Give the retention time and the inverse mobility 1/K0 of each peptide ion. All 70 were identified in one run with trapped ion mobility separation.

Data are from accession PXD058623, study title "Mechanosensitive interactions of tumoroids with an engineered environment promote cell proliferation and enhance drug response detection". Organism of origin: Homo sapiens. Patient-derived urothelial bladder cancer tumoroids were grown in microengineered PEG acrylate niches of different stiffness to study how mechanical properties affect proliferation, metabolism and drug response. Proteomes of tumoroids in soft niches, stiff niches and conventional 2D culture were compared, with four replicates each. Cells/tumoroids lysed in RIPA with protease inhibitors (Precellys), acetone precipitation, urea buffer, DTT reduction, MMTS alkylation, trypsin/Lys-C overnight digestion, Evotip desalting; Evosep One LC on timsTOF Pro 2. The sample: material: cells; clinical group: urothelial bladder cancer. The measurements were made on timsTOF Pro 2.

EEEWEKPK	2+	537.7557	8.6	0.808
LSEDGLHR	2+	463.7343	8.3	0.780
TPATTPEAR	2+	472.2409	6.6	0.777
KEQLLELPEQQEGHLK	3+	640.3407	20.7	0.864
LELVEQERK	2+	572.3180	12.1	0.865
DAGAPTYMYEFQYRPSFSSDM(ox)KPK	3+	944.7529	29.3	1.022
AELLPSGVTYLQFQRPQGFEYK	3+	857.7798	35.0	0.946
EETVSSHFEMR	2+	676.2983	15.1	0.935
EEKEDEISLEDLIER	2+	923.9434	33.5	1.078
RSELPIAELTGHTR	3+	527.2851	22.6	0.827
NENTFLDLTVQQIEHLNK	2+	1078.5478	39.3	1.229
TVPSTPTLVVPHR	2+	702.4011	21.2	0.985
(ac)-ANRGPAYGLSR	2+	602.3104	14.7	0.886
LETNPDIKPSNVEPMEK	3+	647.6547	17.5	0.856
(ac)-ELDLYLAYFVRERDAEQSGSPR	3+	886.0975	32.9	1.082
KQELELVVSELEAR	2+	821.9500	33.4	1.030
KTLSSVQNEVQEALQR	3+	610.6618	27.1	0.847
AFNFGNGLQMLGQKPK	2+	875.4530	31.8	1.162
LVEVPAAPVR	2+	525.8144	21.3	0.807
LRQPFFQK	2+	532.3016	16.4	0.835
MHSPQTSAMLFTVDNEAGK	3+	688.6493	26.5	0.924
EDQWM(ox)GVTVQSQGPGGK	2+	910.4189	19.4	1.047
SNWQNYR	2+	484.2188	12.5	0.786
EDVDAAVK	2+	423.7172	8.8	0.758
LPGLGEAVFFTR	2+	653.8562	37.2	0.926
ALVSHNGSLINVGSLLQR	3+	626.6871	32.5	0.919
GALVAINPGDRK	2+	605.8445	14.9	0.917
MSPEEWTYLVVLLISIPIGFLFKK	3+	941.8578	43.7	1.111
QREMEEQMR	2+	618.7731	7.0	0.877
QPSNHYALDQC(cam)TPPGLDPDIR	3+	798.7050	29.1	0.921
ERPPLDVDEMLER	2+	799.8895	29.3	1.010
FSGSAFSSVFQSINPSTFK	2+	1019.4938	40.2	1.168
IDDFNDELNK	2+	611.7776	18.6	0.876
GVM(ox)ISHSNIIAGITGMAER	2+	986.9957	32.0	1.148
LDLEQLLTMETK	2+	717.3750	41.0	0.961
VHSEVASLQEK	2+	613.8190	9.2	0.880
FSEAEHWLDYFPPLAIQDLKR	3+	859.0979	40.5	1.061
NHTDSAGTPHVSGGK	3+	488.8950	5.5	0.782
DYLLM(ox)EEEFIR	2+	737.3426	34.5	0.983
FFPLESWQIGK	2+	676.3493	38.0	0.922
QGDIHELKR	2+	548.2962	6.7	0.826
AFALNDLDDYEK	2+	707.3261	30.9	0.963
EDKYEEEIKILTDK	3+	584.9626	27.0	0.832
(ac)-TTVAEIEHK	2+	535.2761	14.4	0.822
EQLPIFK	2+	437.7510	27.3	0.813
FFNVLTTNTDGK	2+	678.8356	29.9	0.932
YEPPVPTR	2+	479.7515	14.3	0.770
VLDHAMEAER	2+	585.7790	9.9	0.879
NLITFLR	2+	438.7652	33.7	0.769
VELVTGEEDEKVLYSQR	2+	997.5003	23.7	1.146
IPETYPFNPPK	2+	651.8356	26.0	0.938
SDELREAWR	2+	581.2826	15.1	0.856
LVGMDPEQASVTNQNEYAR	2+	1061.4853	22.8	1.131
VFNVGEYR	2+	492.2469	20.3	0.786
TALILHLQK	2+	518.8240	21.5	0.863
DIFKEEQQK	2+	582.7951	11.8	0.872
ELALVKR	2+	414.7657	12.2	0.754
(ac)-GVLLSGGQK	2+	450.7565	23.0	0.795
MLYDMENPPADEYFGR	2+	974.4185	32.6	1.114
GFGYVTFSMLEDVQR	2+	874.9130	39.5	1.069
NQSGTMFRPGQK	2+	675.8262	9.7	0.934
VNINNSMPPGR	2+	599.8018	13.7	0.857
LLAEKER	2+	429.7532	6.6	0.775
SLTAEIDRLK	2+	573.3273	22.2	0.898
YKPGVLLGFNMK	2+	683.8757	30.0	0.960
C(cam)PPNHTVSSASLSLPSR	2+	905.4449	16.3	1.109
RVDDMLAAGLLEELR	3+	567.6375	39.3	0.856
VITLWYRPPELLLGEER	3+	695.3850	38.6	0.907
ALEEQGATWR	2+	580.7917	12.0	0.850
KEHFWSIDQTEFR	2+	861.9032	25.8	1.034